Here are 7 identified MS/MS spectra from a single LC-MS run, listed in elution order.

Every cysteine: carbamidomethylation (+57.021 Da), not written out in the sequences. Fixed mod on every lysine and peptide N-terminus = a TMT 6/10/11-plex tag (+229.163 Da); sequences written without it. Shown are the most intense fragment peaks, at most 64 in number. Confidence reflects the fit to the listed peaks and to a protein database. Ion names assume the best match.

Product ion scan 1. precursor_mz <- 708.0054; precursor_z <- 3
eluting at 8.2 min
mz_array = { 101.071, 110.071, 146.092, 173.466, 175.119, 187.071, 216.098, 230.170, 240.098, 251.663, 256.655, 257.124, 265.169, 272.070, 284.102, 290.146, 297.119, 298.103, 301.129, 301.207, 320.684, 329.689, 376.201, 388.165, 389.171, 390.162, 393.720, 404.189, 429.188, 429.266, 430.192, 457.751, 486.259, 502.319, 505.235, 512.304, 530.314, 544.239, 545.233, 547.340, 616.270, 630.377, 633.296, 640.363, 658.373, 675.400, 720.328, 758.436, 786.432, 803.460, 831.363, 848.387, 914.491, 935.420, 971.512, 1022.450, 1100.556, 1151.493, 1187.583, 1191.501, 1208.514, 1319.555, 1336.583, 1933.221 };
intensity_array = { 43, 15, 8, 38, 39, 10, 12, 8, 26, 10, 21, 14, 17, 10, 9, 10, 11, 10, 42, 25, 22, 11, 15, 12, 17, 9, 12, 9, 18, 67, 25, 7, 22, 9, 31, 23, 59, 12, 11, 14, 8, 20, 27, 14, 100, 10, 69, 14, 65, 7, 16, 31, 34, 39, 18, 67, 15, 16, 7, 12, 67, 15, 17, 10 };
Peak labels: y1 (175.12) | y2 (290.15) | y3 (404.19) | y4 (505.24) | y5 (633.30) | y6 (720.33) | y7 (848.39) | y8 (935.42) | y9 (1022.45) | y10 (1151.49) | y11 (1208.51) | y12 (1336.58) | b1 (301.21) | b2 (429.27) | b3 (530.31) | b4 (658.37) | b5 (786.43) | b6 (914.49) | b7 (971.51) | b8 (1100.56) | b9 (1187.58) | y5-NH3 (616.27) | y7-NH3 (831.36) | y12-NH3 (1319.56) | b3-H2O (512.30) | b4-H2O (640.36) | a3 (502.32) | a4 (630.38) | a5 (758.44) | internal-GE (187.07) | internal-SQ (216.10) | internal-QQ (257.12) | internal-SSQS (390.16) | Q immonium (101.07) | cleaved tag (230.17)
Suggested sequence: AQTQQQGESSQSQTNDR
ID confidence: 99%
Formula: C79[13C]4H137N28[15N]O36

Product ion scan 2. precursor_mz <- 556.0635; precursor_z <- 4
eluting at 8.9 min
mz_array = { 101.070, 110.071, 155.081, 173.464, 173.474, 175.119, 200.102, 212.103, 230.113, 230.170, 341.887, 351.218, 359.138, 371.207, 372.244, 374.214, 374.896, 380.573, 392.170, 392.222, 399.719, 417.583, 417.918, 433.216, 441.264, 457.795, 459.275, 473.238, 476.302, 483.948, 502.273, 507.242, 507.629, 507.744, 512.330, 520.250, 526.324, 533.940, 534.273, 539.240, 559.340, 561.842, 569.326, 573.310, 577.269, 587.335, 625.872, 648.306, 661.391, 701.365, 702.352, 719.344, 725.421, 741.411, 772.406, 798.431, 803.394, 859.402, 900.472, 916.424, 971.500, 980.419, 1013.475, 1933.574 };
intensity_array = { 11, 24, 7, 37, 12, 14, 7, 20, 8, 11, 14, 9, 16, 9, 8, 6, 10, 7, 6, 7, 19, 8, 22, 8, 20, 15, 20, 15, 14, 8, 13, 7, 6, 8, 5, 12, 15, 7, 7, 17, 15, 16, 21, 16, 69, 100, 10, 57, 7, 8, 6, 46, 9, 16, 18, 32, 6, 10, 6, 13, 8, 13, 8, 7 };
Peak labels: y1 (175.12) | y3 (374.21) | y4 (502.27) | y5 (573.31) | y6 (701.37) | y7 (772.41) | y8 (900.47) | y9 (971.50) | b4(2+) (457.80) | b5(2+) (526.32) | b5(3+) (351.22) | b6(2+) (561.84) | b6(3+) (374.90) | b7(2+) (625.87) | b7(3+) (417.58) | b8(2+) (661.39) | b8(3+) (441.26) | b9(2+) (725.42) | b9(3+) (483.95) | b10(3+) (507.63) | Q immonium (101.07) | H immonium (110.07) | cleaved tag (230.17)
Suggested sequence: KAQQHAQAQAQAQAQR
ID confidence: 99%
Formula: C87[13C]8H159N31[15N]2O28

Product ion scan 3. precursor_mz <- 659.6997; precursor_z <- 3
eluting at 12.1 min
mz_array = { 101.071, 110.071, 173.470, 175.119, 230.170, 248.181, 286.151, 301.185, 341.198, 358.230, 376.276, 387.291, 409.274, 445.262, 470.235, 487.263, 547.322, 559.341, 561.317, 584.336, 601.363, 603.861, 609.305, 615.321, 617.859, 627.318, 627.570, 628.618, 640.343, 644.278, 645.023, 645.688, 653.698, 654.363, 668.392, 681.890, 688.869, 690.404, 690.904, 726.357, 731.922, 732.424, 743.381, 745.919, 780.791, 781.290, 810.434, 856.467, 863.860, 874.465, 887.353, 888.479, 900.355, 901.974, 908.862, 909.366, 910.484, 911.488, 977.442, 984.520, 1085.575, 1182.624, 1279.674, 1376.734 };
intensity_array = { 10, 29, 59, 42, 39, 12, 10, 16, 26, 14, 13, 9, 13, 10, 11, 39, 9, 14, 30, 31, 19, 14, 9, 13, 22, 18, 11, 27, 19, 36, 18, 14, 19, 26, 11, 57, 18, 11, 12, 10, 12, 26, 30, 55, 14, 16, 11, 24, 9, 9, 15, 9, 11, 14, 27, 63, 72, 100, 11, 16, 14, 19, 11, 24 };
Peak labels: y1 (175.12) | y4 (487.26) | y5 (615.32) | y6 (743.38) | y7 (856.47) | y8 (984.52) | y9 (1085.58) | y10 (1182.62) | y11 (1279.67) | y11(2+) (640.34) | y12 (1376.73) | y12(2+) (688.87) | y14(2+) (810.43) | b1 (358.23) | b2 (445.26) | b3 (601.36) | b3(2+) (301.19) | b8(2+) (561.32) | b9(2+) (617.86) | b10(2+) (681.89) | b11(2+) (745.92) | y2-NH3 (286.15) | y4-NH3 (470.24) | y6-NH3 (726.36) | b3-NH3 (584.34) | b4-NH3(2+) (341.20) | precursor-H2O(3+) (653.70) | Q immonium (101.07) | cleaved tag (230.17)
Suggested sequence: QSRPPPTQLQQPSQR
ID confidence: 99%
Formula: C81[13C]4H142N27[15N]O26

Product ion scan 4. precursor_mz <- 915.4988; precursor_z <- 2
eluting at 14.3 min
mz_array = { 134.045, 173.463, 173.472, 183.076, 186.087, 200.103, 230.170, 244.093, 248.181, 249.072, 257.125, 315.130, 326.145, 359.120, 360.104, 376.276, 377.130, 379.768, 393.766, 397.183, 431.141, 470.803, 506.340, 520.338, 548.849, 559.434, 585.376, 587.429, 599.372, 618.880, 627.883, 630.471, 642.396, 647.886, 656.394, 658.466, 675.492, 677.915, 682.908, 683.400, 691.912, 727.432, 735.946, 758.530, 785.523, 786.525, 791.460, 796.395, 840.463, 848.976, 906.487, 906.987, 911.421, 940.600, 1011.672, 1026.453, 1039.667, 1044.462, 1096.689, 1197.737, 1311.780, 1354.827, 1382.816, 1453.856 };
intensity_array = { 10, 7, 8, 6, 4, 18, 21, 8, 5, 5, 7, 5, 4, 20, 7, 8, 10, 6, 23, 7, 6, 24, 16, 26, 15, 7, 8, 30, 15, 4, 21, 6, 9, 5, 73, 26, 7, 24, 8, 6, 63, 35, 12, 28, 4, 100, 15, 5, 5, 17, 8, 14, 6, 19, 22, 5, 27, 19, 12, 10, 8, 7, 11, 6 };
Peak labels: y1 (134.05) | y2 (249.07) | y3 (377.13) | y12 (1044.46) | b1 (587.43) | b2 (658.47) | b3 (786.53) | b5 (940.60) | b6 (1039.67) | b7 (1096.69) | b7(2+) (548.85) | b8 (1197.74) | b8(2+) (599.37) | b9(2+) (627.88) | b10 (1311.78) | b10(2+) (656.39) | b11 (1382.82) | b11(2+) (691.91) | b12 (1453.86) | b12(2+) (727.43) | b13(2+) (791.46) | b14(2+) (848.98) | y3-H2O (359.12) | y3-NH3 (360.10) | y4-NH3 (431.14) | y12-H2O (1026.45) | b9-H2O(2+) (618.88) | b10-NH3(2+) (647.89) | b11-H2O(2+) (682.91) | b11-NH3(2+) (683.40) | b14-NH3(2+) (840.46) | a1 (559.43) | a2 (630.47) | a3 (758.53) | a6 (1011.67) | a11 (1354.83) | precursor-H2O(2+) (906.49) | precursor-NH3(2+) (906.99) | internal-GGA (186.09) | internal-AQ (200.10) | internal-QD (244.09) | internal-GGAA (257.13) | internal-AQD (315.13) | cleaved tag (230.17)
Suggested sequence: KAQPGVGTGGAAQDD
ID confidence: 90%
Formula: C71[13C]8H130N20[15N]2O27

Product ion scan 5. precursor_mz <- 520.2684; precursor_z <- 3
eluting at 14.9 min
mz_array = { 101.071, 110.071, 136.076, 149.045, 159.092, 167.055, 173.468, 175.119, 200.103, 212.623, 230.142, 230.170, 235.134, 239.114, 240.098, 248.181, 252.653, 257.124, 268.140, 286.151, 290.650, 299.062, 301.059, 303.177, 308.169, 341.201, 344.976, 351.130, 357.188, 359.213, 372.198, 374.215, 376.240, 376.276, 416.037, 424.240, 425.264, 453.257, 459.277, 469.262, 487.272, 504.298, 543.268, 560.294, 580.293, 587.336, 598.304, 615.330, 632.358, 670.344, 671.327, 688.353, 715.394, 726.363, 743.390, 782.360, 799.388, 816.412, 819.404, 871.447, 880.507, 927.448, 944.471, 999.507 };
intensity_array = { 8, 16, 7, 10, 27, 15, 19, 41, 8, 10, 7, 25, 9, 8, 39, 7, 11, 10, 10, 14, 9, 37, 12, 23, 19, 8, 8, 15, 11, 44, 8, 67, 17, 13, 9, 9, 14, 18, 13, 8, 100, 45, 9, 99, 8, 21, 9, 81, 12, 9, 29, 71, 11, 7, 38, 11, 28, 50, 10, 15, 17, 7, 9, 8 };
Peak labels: y1 (175.12) | y2 (303.18) | y3 (374.22) | y4 (560.29) | y5 (688.35) | y6 (816.41) | y7 (944.47) | b1 (359.21) | b2 (487.27) | b3 (615.33) | b4 (743.39) | b5 (871.45) | b6 (999.51) | y2-NH3 (286.15) | y3-NH3 (357.19) | y4-NH3 (543.27) | y5-NH3 (671.33) | y6-NH3 (799.39) | y7-NH3 (927.45) | b2-H2O (469.26) | b3-NH3 (598.30) | b4-NH3 (726.36) | a2 (459.28) | a3 (587.34) | a4 (715.39) | internal-AQ (200.10) | internal-QQ (257.12) | Q immonium (101.07) | W immonium (159.09) | cleaved tag (230.17)
Suggested sequence: EQQQQQWAQR
ID confidence: 99%
Formula: C63[13C]4H104N21[15N]O21

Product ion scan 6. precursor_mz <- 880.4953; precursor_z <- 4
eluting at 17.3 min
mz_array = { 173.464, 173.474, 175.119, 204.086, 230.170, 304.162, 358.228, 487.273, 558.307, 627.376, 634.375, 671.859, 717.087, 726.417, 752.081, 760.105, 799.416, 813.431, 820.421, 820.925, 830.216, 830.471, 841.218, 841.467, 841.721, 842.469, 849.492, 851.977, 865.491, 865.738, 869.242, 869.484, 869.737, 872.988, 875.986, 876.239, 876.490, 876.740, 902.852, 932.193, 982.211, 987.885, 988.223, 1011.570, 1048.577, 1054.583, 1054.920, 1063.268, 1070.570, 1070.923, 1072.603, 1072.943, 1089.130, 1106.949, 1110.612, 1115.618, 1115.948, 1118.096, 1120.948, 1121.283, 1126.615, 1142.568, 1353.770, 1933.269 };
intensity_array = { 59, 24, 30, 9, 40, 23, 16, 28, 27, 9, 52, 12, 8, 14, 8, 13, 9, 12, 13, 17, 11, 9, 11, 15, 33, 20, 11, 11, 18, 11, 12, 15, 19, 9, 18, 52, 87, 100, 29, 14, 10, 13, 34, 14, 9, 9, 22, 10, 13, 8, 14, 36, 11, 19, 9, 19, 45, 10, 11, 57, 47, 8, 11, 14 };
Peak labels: y1 (175.12) | y2 (304.16) | y12(2+) (671.86) | y15(2+) (820.42) | y19(2+) (1126.62) | y21(2+) (1353.77) | y21(3+) (902.85) | y24(3+) (987.89) | y25(3+) (1011.57) | y26(3+) (1054.58) | b1 (358.23) | b2 (487.27) | b3 (558.31) | b6 (813.43) | b8(2+) (634.38) | b12(3+) (627.38) | b15(2+) (1089.13) | b15(3+) (726.42) | b16(3+) (760.11) | b25(3+) (1072.60) | b26(3+) (1115.62) | y19-NH3(2+) (1118.10) | precursor-H2O(4+) (875.99) | precursor-NH3(4+) (876.24) | cleaved tag (230.17) | y15(2+) 13C (820.93) | precursor-NH3(4+) 13C (876.49) | precursor-NH3(4+) 13C2 (876.74) | y24(3+) 13C (988.22) | y26(3+) 13C (1054.92) | b25(3+) 13C (1072.94) | b26(3+) 13C (1115.95)
Suggested sequence: QEAPASPKPASKPAETPAVTLGNREER
ID confidence: 90%
Formula: C144[13C]12H259N40[15N]3O48

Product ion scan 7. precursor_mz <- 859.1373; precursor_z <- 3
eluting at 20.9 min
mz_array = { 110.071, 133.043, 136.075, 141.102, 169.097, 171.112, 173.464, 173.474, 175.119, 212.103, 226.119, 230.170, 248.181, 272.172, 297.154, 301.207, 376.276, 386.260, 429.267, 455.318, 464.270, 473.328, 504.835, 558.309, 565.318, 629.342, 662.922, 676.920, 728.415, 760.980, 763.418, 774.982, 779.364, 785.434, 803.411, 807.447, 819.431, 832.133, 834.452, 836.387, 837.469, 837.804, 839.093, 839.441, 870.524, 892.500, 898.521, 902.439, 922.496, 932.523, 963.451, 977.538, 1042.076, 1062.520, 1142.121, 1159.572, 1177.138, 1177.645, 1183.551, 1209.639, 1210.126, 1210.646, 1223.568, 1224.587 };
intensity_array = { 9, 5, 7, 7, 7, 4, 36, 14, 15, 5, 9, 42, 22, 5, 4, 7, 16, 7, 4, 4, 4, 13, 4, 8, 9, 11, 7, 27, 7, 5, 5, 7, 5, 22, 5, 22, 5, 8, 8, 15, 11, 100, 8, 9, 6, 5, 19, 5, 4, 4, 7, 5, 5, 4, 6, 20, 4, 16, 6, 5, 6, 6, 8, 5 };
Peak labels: y1 (175.12) | y8 (779.36) | y12 (1223.57) | y14(2+) (839.44) | b1 (301.21) | b2 (429.27) | b3 (558.31) | b4 (629.34) | b5 (728.42) | b6 (785.43) | b7 (898.52) | b9(2+) (676.92) | b11(2+) (774.98) | y10-CH4SO (963.45) | y11-CH4SO (1062.52) | y12-CH4SO (1159.57) | y14-CH4SO(2+) (807.45) | a7 (870.52) | precursor-CH4SO(3+) (837.80) | cleaved tag (230.17)
Suggested sequence: AQEAVGLPKPVTM(+15.99)SASSASNR
ID confidence: 99%
Formula: C103[13C]8H189N29[15N]2O36S

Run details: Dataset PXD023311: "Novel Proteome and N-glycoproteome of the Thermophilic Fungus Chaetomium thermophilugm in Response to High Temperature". The sample was taken from Thermochaetoides thermophila. Sample conditions: strain: CGMCC 3.17990; material: mycelium; medium: CCM medium; time: 3 days growth; temperature: 30, 50 and 55 °C mixed in one TMT set; fraction: 4. Protein cleavage by trypsin. Instrument = Q Exactive Plus; fragmentation = HCD.